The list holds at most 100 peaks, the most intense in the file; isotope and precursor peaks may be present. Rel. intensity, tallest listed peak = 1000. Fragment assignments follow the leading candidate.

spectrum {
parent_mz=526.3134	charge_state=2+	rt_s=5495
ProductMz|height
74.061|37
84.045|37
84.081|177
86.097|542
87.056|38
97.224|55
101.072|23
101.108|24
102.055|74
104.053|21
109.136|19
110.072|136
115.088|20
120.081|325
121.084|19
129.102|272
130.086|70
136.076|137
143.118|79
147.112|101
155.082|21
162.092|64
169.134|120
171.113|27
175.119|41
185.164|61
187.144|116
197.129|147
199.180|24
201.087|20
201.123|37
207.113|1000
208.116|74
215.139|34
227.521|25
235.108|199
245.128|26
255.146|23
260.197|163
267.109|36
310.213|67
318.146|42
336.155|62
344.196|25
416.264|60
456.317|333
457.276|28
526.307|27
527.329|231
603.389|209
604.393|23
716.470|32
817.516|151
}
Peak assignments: 74.061 [imm. T]; 84.081 [imm. K-NH3]; 86.097 [imm. L/I]; 101.108 [imm. K]; 120.081 [imm. F]; 121.084 [imm. F 13C]; 129.102 [y1-H2O]; 130.086 [y1-NH3]; 147.112 [y1]; 169.134 [int(PV-CO)]; 187.144 [int(TL-CO)]; 197.129 [int(PV)]; 207.113 [a2]; 208.116 [a2 13C]; 215.139 [int(TL)]; 235.108 [b2]; 245.128 [int(FP)]; 260.197 [y2]; 310.213 [int(PVL)]; 318.146 [b3-H2O]; 336.155 [b3]; 344.196 [int(FPV)]; 456.317 [y4]; 603.389 [y5]; 604.393 [y5 13C]; 716.470 [y6]; 817.516 [y7]
Match: SFTLFPVLK
ID confidence: confident
Precursor mass error: +0.8 ppm
Bond coverage: 6 of 8
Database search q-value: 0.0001
Organism: Myxococcus xanthus
Measured neutral mass: 1050.612 Da
Residues whose order the peaks leave open: S1-F2, P6-V7

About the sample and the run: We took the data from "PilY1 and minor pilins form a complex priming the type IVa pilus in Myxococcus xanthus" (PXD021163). The sample originates from Myxococcus xanthus DK 1622. Sample conditions: strain: DK1622 derivative. The proteins had been digested by trypsin. Data acquired on Q Exactive.